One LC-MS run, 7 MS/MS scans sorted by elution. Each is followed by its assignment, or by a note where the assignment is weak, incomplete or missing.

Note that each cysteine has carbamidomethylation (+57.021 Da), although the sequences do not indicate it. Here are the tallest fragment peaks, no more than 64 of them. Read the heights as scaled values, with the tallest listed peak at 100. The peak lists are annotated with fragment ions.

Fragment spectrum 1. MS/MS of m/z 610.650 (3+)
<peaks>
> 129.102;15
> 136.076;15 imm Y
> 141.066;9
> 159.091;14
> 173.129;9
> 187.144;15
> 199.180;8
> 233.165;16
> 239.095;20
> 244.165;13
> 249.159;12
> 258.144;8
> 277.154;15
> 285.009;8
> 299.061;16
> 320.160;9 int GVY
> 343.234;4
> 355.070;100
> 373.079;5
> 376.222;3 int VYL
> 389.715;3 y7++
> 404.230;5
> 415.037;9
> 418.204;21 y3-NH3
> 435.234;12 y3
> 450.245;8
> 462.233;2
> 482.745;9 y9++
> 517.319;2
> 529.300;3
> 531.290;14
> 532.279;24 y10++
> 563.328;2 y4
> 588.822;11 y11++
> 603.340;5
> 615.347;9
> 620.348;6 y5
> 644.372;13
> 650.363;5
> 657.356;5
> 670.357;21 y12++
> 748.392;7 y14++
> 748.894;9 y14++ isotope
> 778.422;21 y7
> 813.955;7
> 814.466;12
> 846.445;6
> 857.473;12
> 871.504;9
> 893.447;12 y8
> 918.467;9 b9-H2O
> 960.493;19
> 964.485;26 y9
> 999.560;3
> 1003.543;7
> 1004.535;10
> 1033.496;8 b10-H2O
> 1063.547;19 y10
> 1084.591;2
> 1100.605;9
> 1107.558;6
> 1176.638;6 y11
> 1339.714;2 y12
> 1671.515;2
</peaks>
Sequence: GEFGVYLVADGTGKPYR with an M+1 precursor (prob. 99%)
Modifications: none; Order not shown by the fragments: G1-F3, G4-V5, G11-T12, P15-R17

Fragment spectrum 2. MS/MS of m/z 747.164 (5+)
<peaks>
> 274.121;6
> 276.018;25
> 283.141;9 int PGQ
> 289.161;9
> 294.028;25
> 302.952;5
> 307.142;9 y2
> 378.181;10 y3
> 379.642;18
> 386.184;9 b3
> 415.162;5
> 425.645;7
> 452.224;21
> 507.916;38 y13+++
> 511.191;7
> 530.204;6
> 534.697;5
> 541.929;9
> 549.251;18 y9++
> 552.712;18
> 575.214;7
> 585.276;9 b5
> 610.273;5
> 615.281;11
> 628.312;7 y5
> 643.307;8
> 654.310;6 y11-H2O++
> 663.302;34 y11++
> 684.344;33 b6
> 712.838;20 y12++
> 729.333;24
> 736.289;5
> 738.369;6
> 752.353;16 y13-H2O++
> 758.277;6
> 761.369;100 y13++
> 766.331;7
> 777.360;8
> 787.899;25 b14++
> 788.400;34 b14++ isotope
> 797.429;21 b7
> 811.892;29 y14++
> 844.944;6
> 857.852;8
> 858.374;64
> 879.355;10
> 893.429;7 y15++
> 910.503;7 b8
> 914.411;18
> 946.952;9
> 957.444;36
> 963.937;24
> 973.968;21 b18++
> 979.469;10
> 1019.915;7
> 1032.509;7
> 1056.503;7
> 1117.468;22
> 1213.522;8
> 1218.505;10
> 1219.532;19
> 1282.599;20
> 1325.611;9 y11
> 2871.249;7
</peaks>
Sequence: TFHAQVIIMNHPGQISN[Deamidated]GYTPVLDCHTAHIACK (prob. 50%); alternatively TFHAQVIIMN[Deamidated]HPGQISNGYTPVLDCHTAHIACK (prob. 20%); alternatively TFHAQVIIMNHPGQ[Deamidated]ISNGYTPVLDCHTAHIACK (prob. 10%); alternatively TFHAQVIIMNHPGQISNGYTPVLDCHTAHIACK with an M+1 precursor (prob. 5%)
From protein: Elongation factor 1-alpha (eef-1A.1, P53013); Position in protein: 339-371

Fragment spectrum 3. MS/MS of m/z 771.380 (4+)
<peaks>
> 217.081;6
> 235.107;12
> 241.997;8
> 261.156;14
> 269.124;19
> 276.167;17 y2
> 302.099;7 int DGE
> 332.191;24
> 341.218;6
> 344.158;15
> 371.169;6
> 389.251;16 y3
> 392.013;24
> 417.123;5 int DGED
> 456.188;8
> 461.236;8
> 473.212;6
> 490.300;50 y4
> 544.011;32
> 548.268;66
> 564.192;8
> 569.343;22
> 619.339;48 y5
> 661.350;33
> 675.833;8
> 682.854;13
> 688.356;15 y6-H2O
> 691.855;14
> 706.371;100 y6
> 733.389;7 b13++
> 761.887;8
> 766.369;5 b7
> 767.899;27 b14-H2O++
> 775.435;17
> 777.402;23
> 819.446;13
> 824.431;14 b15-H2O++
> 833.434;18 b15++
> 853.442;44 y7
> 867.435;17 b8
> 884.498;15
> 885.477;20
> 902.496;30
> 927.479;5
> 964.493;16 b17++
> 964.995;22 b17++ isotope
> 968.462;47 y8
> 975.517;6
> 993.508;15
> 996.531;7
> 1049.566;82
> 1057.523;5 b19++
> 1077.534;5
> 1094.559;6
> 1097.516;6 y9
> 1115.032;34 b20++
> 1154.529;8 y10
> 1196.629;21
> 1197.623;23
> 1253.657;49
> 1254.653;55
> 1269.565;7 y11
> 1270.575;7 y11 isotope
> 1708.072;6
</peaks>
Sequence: ALSTQHQTKVEIESLFDGEDFSETLTR with an M+1 precursor (prob. 99%)
Modifications: none; From protein: Heat shock 70 kDa protein C (hsp-3, P27420); Position in protein: 303-329; Order not shown by the fragments: A1-Q7, K9-E13, S14-L15, T26-R27

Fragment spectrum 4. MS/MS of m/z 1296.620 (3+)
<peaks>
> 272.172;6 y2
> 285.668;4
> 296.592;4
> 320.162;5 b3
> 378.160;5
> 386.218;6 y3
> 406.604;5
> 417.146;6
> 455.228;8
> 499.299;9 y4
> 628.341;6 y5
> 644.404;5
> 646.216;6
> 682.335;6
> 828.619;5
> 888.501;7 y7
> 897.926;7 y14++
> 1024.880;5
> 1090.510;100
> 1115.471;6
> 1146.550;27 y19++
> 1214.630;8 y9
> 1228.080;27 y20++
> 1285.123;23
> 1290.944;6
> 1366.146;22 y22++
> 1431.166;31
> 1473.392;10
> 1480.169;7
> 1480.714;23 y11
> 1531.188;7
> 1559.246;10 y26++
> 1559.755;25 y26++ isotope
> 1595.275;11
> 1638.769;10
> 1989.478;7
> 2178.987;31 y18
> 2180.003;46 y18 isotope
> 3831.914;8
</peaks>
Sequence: YVGYESAGTVEYLYLPASEGQEEHYYFLELNPR with an M+1 precursor (prob. 55%); alternatively YVGYESAGTVEYLYLPASEGQ[Deamidated]EEHYYFLELNPR (prob. 35%)
The extra dalton could be deamidation or an isotope peak.
From protein: Acetyl-CoA carboxylase (pod-2, H2L0M0); Position in protein: 457-489

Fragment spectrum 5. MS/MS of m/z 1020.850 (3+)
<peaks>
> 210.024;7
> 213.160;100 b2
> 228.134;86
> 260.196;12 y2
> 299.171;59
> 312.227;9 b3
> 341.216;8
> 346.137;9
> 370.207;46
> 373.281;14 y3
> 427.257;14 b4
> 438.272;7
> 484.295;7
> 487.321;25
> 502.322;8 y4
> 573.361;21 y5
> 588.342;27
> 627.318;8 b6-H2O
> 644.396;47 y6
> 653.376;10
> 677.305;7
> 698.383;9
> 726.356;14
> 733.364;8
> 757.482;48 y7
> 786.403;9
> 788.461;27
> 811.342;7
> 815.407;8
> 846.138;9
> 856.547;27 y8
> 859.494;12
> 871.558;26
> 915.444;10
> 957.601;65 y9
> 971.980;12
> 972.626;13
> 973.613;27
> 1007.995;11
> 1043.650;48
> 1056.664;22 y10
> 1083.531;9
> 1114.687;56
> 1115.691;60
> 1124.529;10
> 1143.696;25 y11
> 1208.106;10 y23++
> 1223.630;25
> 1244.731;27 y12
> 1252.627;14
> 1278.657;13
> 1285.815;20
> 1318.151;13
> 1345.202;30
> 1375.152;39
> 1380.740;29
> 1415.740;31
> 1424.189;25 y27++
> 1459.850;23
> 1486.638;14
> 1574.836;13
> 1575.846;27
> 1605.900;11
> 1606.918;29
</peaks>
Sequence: VLVDMSMTQDHEVGDGTTSVTVLAAELLK with an M+1 precursor (prob. 98%)
Modifications: none; From protein: T-complex protein 1 subunit beta (cct-2, P47207); Position in protein: 80-108; Order not shown by the fragments: V1-L2, M5-S6, M7-T17, L28-K29

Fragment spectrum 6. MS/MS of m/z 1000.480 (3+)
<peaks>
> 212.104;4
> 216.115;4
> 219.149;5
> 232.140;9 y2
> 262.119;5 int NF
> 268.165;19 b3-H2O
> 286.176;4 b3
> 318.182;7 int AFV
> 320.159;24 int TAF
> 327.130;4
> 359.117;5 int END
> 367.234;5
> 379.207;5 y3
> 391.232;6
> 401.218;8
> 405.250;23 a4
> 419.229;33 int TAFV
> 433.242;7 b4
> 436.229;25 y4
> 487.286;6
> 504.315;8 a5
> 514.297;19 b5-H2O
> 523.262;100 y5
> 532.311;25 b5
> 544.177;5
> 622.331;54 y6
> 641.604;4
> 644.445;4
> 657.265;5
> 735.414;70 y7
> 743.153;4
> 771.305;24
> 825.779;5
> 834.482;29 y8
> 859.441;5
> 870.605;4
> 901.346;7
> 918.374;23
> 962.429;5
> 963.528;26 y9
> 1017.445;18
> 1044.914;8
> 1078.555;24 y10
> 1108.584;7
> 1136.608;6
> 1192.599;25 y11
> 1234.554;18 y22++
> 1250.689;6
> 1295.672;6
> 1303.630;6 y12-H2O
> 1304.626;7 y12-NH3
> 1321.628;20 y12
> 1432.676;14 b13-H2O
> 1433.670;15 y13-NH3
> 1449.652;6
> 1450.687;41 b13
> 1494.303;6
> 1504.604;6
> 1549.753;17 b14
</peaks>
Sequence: ITAFVPN[Deamidated]DGCLNFVEENDEVLVSGFGR (prob. 45%); alternatively ITAFVPNDGCLN[Deamidated]FVEENDEVLVSGFGR (prob. 30%); alternatively ITAFVPNDGCLNFVEENDEVLVSGFGR with an M+1 precursor (prob. 20%)
From protein: Small ribosomal subunit protein uS12 (rps-23, Q19877); Position in protein: 81-107

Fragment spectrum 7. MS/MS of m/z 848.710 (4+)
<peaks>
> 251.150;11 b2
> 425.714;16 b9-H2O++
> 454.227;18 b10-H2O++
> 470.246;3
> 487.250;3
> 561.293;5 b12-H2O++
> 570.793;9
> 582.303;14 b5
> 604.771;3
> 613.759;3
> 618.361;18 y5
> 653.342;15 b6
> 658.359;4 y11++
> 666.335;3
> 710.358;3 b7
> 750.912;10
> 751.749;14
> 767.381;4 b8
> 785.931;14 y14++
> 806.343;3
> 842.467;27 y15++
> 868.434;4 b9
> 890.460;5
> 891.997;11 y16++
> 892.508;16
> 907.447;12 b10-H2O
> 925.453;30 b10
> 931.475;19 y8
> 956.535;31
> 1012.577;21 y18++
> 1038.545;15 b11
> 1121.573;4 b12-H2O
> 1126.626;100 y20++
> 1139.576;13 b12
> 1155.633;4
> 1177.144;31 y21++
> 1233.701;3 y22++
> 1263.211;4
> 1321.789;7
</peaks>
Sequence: HLSMIAGGTGITPMLQVIAAILRDPTDTTQIR with an M+1 precursor (prob. 99%)
Modifications: none; From protein: NADH-cytochrome b5 reductase (hpo-19, O16521); Position in protein: 182-213; Order not shown by the fragments: H1-L2, S3-I5, P13-M14, L15-Q16, A19-I21, L22-D24, P25-D27, T28-R32

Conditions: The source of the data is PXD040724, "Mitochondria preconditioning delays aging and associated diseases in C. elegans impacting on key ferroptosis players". Sample species: Caenorhabditis elegans. Experimental condition: material: whole worms; extract: tryptic digest of worm lysate. Proteolytic enzyme: trypsin. MS instrument: Q Exactive.